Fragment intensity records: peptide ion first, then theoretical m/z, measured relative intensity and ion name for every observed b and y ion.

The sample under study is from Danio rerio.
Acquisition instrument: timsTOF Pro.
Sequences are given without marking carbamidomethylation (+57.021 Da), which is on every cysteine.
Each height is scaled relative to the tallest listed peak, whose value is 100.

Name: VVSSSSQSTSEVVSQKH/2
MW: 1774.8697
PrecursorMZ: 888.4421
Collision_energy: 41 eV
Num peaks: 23
199.144 35 b2
284.172 52 y2
286.176 78 b3
373.208 44 b4
412.230 80 y3
460.240 34 b5
499.262 100 y4
547.272 19 b6
598.331 45 y5
675.331 28 b7
697.399 53 y6
762.363 24 b8
826.442 29 y7
863.411 10 b9
913.474 15 y8
1014.521 7 y9
1079.485 20 b11
1101.553 23 y10
1178.554 8 b12
1229.612 8 y11
1277.622 7 b13
1316.644 34 y12
1620.807 19 b16

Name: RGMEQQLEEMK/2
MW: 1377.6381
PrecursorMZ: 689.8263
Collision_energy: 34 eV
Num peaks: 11
278.153 51 y2
345.170 45 b3
407.196 100 y3
474.213 60 b4
536.238 31 y4
602.271 37 b5
730.330 20 b6
843.414 40 b7
972.457 54 b8
1101.499 31 b9
1232.540 34 b10

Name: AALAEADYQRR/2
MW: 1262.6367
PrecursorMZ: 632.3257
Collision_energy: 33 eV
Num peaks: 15
175.119 100 y1
256.166 92 b3
327.203 64 b4
331.220 11 y2
456.245 49 b5
459.279 30 y3
527.282 86 b6
622.342 84 y4
642.309 45 b7
737.369 85 y5
808.406 14 y6
937.449 52 y7
1008.486 31 y8
1089.532 25 b10
1121.570 12 y9

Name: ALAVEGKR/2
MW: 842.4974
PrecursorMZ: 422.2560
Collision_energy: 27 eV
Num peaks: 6
256.166 14 b3
360.235 51 y3
489.278 53 y4
588.346 98 y5
659.383 100 y6
772.468 10 y7

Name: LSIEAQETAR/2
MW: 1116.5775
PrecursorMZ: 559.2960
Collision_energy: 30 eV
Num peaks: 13
201.123 6 b2
246.156 19 y2
314.207 21 b3
347.204 26 y3
443.250 10 b4
476.246 26 y4
514.287 17 b5
604.305 51 y5
642.346 4 b6
675.342 100 y6
804.385 33 y7
917.469 21 y8
1004.501 24 y9

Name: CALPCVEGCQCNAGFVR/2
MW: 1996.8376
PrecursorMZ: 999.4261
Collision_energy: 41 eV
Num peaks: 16
232.075 91 b2
274.187 63 y2
345.159 90 b3
442.212 51 b4
478.277 72 y4
549.314 40 y5
663.357 42 y6
701.311 15 b6
823.388 16 y7
830.354 100 b7
887.375 33 b8
951.447 37 y8
1047.406 60 b9
1111.477 40 y9
1168.499 19 y10
1297.541 52 y11

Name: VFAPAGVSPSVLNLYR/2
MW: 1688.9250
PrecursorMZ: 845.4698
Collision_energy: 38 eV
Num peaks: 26
247.144 30 b2
318.181 23 b3
338.182 14 y2
415.234 10 b4
451.266 13 y3
486.271 13 b5
543.293 21 b6
565.309 11 y4
642.361 30 b7
678.393 15 y5
729.393 13 b8
777.462 7 y6
826.446 5 b9
864.494 7 y7
913.478 2 b10
961.547 74 y8
1012.546 3 b11
1048.579 100 y9
1125.630 5 b12
1147.647 6 y10
1204.668 15 y11
1239.673 1 b13
1275.706 8 y12
1352.757 1 b14
1372.758 3 y13
1443.795 2 y14

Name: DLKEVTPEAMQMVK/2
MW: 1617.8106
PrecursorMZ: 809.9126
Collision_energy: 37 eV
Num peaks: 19
246.181 19 y2
357.213 28 b3
377.222 21 y3
486.256 100 b4
505.280 25 y4
585.324 46 b5
636.321 10 y5
686.372 25 b6
707.358 24 y6
783.425 4 b7
836.400 9 y7
912.467 9 b8
933.453 28 y8
983.504 15 b9
1034.501 25 y9
1114.545 5 b10
1133.569 29 y10
1242.604 9 b11
1262.612 8 y11